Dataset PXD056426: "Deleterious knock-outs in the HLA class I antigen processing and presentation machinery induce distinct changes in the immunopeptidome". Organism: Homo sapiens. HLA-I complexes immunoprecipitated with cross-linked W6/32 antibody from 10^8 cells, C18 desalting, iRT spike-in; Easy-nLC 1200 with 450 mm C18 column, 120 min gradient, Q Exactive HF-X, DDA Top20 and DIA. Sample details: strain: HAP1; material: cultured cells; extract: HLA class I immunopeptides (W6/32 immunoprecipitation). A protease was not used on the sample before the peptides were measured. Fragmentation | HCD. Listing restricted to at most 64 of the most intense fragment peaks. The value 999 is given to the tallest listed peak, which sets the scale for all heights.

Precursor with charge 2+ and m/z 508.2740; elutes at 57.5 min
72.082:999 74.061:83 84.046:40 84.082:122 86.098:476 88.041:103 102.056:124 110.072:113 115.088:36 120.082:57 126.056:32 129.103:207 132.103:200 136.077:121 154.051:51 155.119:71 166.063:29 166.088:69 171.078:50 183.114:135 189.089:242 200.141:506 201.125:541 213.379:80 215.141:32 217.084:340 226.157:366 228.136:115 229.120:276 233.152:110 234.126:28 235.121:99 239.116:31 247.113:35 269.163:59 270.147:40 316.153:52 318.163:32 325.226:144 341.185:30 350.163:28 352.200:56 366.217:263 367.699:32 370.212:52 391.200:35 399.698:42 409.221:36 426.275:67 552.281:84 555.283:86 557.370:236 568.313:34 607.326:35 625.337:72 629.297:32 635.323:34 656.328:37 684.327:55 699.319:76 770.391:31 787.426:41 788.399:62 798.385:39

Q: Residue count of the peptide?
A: Length: 9 residues.

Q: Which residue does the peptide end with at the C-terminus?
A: Leucine or isoleucine (L/I).

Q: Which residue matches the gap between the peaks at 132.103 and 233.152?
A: A residue mass of 101.048, that of threonine (T), matches the observed gap of 101.049.

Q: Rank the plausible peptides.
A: VEDDPKVTL 0.90; NLYGPTHTL 0.05
The evidence is split between these peptides.

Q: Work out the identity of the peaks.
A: 72.082 is immonium V; 74.061 is immonium T; 84.046 is immonium E-H2O; 84.082 is immonium K-NH3; 86.098 is immonium L/I; 88.041 is immonium D; 102.056 is immonium E; 132.103 is y1+; 201.125 is a2+; 215.141 is y2-H2O+; 229.120 is b2+; 233.152 is y2+; 316.153 is a3+; 325.226 is int. PKV; 341.185 is int. DPK; 426.275 is int. PKVT; 557.370 is y5+; 656.328 is a6+; 684.327 is b6+; 787.426 is y7+
Likely co-fragmented peptide: SEVM[Oxidation]GEPHL/2 at m/z 507.74, with 217.084 is b2+; 269.163 is y2+; 366.217 is y3+; 552.281 is y5+; 699.319 is y6+; 798.385 is y7+